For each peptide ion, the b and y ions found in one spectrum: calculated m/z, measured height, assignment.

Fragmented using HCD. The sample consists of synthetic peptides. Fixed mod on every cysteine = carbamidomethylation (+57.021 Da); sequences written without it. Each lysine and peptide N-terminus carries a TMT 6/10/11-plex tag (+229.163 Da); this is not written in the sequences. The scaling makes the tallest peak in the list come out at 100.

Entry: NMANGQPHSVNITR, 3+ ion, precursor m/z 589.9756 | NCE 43
175.119:51.0 y1
276.167:12.0 y2
344.213:76.0 b1
389.251:5.0 y3
413.730:17.0 y7++
475.254:77.0 b2
503.294:17.0 y4
540.266:6.0 b8++
546.291:87.0 b3
602.362:31.0 y5
660.334:56.0 b4
689.394:100.0 y6
717.355:54.0 b5
826.453:31.0 y7
845.414:35.0 b6
923.506:46.0 y8

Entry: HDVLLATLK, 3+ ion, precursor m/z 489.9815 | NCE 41
184.118:4.0 b1++
241.632:21.0 b2++
291.166:20.0 b3++
347.708:6.0 b4++
367.229:14.0 b1
376.276:64.0 y1
482.256:100.0 b2
489.360:37.0 y2
581.324:81.0 b3
590.407:28.0 y3
661.445:21.0 y4
694.409:48.0 b4
774.529:4.0 y5
807.493:6.0 b5
878.530:2.0 b6

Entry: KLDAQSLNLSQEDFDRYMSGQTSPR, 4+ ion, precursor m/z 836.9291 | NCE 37
175.119:29.6 y1
272.172:11.1 y2
294.218:11.1 b1++
359.204:3.7 y3
408.273:100.0 b3++
443.792:14.8 b4++
507.821:40.7 b5++
551.337:33.3 b6++
587.428:11.1 b1
591.788:33.3 y10++
607.879:22.2 b7++
645.331:7.4 y6
664.901:74.1 b8++
721.443:7.4 b9++
722.836:40.7 y12++
732.363:11.1 y7
764.959:7.4 b10++
780.349:11.1 y13++
815.539:11.1 b3
863.404:7.4 y8
952.416:18.5 y16++
1008.958:7.4 y17++
1014.635:3.7 b5
1026.467:11.1 y9
1065.979:11.1 y18++
1122.521:7.4 y19++
1265.585:11.1 y22++

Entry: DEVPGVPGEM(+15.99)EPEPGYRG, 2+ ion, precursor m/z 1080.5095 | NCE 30
232.140:1.0 y2
345.197:20.0 b1
474.240:82.0 b2
549.278:42.0 y5
573.308:100.0 b3
667.788:6.0 y12++
670.361:3.0 b4
727.382:17.0 b5
775.373:24.0 y7
794.359:3.0 y15++
826.451:44.0 b6
904.416:3.0 y8
1051.451:2.0 y9
1109.568:3.0 b9
1334.568:15.0 y12
1385.646:2.0 b11
1587.711:13.0 y15
1611.741:2.0 b13
1686.779:1.0 y16

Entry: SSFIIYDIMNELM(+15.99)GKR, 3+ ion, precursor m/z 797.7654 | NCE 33
175.119:23.1 y1
295.203:15.4 y3++
317.202:23.1 b1
404.234:15.4 b2
425.263:7.7 y5++
551.303:38.5 b3
589.398:7.7 y3
664.387:69.2 b4
668.868:30.8 y9++
807.913:7.7 y11++
864.455:7.7 y12++
940.534:15.4 b6
1055.561:100.0 b7
1168.645:23.1 b8
1299.686:7.7 b9
1542.771:7.7 b11

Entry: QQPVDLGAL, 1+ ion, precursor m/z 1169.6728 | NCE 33
358.229:48.0 b1
486.287:100.0 b2
583.340:8.0 b3
682.409:22.0 b4
684.393:11.0 y7
797.435:97.0 b5
812.451:3.0 y8
910.520:24.0 b6
967.541:19.0 b7
1038.578:15.0 b8

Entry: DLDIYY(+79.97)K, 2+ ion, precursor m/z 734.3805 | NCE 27
345.197:49.0 b1
376.276:37.0 y1
458.281:23.0 b2
573.308:100.0 b3
619.305:15.0 y2
686.392:33.0 b4
782.369:40.0 y3
849.456:15.0 b5
895.453:92.0 y4
1010.480:21.0 y5
1092.485:12.0 b6
1123.564:25.0 y6

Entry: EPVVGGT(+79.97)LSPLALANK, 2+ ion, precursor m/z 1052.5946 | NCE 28
359.213:100.0 b1
376.276:25.0 y1
456.266:6.0 b2
490.319:21.0 y2
555.334:31.0 b3
561.356:27.0 y3
654.402:44.0 b4
674.440:13.0 y4
711.424:11.0 b5
745.477:11.0 y5
768.445:11.0 b6
873.492:16.0 y15++
955.614:57.0 y7
1042.646:29.0 y8
1149.575:8.0 b9
1155.730:32.0 y9
1450.787:10.0 y12
1549.855:4.0 y13
1745.976:8.0 y15

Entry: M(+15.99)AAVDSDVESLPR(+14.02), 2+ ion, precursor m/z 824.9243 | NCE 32
189.135:45.0 y1
286.187:34.0 y2
377.206:42.0 b1
399.271:10.0 y3
448.243:16.0 b2
486.303:59.0 y4
519.280:23.0 b3
618.348:17.0 b4
714.414:80.0 y6
733.375:29.0 b5
829.441:12.0 y7
916.473:100.0 y8
935.434:43.0 b7
1031.500:45.0 y9
1034.503:10.0 b8
1130.569:32.0 y10
1163.545:15.0 b9
1201.606:48.0 y11
1250.577:11.0 b10
1272.643:49.0 y12
1363.661:16.0 b11

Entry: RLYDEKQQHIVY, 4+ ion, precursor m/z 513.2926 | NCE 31
182.081:4.0 y1
281.150:4.0 y2
389.226:4.0 b4++
421.920:2.0 b6+++
464.606:7.0 b7+++
507.293:61.0 b8+++
552.979:100.0 b9+++
590.674:9.0 b10+++
632.377:1.0 b6++
696.406:3.0 b7++
760.435:15.0 b8++
828.965:4.0 b9++

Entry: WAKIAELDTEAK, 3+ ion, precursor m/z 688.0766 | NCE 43
376.276:89.0 y1
416.250:66.0 b1
422.776:71.0 b3++
447.313:100.0 y2
479.318:53.0 b4++
487.287:43.0 b2
514.836:54.0 b5++
576.355:32.0 y3
579.358:69.0 b6++
635.900:12.0 b7++
677.403:77.0 y4
693.413:65.0 b8++
743.937:9.0 b9++
788.472:6.0 y10++
792.430:33.0 y5
808.458:11.0 b10++
823.990:14.0 y11++
843.977:4.0 b11++
844.545:18.0 b3
905.514:23.0 y6
957.629:8.0 b4
1028.666:4.0 b5
1034.557:10.0 y7
1105.594:19.0 y8
1157.708:6.0 b6
1218.678:10.0 y9
1385.819:4.0 b8

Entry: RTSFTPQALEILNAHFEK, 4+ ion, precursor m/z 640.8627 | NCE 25
361.213:5.1 b4++
376.276:55.1 y1
395.226:48.7 y4++
411.737:16.7 b5++
430.745:16.7 y5++
481.612:5.1 y10+++
487.766:15.4 y6++
505.318:64.1 y2
524.293:21.8 b7++
559.811:17.9 b8++
580.328:46.1 y13+++
600.851:16.7 y8++
616.353:19.2 b9++
637.021:68.0 b15+++
652.387:100.0 y3
665.372:17.9 y9++
680.875:60.3 b10++
686.044:51.3 b16+++
721.914:23.1 y10++
729.058:26.9 b17+++
737.417:47.4 b11++
757.432:25.6 y11++
789.446:30.8 y4
793.959:17.9 b12++
821.462:14.1 y12++
822.467:19.2 b5
850.980:43.6 b13++
869.988:20.5 y13++
886.499:82.0 b14++